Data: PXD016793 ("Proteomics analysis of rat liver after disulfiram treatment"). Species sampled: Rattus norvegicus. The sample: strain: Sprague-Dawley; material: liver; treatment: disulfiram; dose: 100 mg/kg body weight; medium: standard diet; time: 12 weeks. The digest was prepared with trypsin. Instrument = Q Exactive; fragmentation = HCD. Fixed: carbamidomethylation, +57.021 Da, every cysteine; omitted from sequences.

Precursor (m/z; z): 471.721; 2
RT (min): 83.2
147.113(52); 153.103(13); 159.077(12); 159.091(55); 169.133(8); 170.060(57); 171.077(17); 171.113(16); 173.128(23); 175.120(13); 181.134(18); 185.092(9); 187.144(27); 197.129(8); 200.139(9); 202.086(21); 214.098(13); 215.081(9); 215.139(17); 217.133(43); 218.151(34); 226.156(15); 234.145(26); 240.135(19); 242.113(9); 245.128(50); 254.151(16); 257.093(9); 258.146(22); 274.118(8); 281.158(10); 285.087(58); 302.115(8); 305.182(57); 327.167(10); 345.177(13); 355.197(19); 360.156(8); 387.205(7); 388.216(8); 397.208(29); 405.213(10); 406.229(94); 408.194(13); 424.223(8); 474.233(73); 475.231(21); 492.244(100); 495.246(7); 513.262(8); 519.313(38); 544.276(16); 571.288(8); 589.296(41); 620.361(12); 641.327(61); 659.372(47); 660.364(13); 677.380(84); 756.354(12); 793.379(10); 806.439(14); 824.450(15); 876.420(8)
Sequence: WDPFYSK
Confidence in the match: high
Lower-ranked matches: n/a
Modifications: none
Bonds covered: 6 of 6
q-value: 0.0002
Residues whose order the peaks leave open: none
Peak assignments: y(1) 147.113, immonium W 159.091, y(2) 234.145, a(2) 274.118, b(2) 302.115, y(3) 397.208, y(4) 544.276, y(5) 641.327, y(6) 756.354